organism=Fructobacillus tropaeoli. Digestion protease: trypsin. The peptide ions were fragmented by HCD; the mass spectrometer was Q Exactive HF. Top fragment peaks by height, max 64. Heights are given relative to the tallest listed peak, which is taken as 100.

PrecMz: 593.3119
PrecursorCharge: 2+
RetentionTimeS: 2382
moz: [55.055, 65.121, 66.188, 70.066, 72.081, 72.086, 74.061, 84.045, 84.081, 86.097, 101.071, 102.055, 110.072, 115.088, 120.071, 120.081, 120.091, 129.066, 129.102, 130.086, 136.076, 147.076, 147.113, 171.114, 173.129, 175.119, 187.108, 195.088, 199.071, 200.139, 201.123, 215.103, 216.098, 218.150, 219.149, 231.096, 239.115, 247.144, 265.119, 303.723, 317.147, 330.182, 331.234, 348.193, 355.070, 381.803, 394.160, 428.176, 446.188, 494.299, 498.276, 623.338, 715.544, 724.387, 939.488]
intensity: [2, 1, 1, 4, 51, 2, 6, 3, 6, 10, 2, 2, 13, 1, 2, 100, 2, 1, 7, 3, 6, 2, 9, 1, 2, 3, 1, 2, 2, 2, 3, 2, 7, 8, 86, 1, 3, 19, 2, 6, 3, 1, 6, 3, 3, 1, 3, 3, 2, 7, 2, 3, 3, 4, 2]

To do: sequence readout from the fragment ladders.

The precursor at m/z 593.3119 with charge 2+ has a neutral mass of 1184.609 Da.

The y-ion series, read from the C-terminus, with a start of 19.018 (water plus a proton):
y1 147.113: +128.095 = K
y2 218.150: +71.037 = A
y3 331.234: +113.084 = L/I
y4 494.299: +163.065 = Y
y5 623.338: +129.039 = E
y6 724.387: +101.049 = T
Last y ion to whole peptide (MH+): 461.23 = an unassigned stretch

b series | from N-terminus | start H+ (1.007):
b2 247.144: +246.137 = possibly F + V
b3 348.193: +101.049 = T

From b 348.193, y 724.387 and the neutral mass: 114.04 = N

Putting the steps together: [246.137 Da]TNTEYLAK. This is not a full sequence. I and L are not distinguished.

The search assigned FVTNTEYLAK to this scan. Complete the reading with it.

The gap of 246.137 is FV, calculated 246.137.
Total: 1184.608 Da calculated, 1184.609 Da from the precursor.

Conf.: near certain
Fragment assignments: {"120.08": "imm(F)", "219.15": "a2", "72.08": "imm(V)", "247.14": "b2", "86.10": "imm(L/I)", "147.11": "y1", "218.15": "y2", "129.10": "y1-H2O", "494.30": "y4", "216.10": "TN internal", "74.06": "imm(T)", "136.08": "imm(Y)", "84.08": "imm(K-NH3)", "331.23": "y3", "724.39": "y6", "348.19": "b3", "394.16": "TEY internal", "623.34": "y5", "201.12": "y2-NH3", "84.05": "imm(E-H2O)", "130.09": "y1-NH3", "317.15": "TNT internal", "446.19": "TNTE internal", "102.06": "imm(E)", "200.14": "y2-H2O", "330.18": "b3-H2O", "231.10": "TE internal"}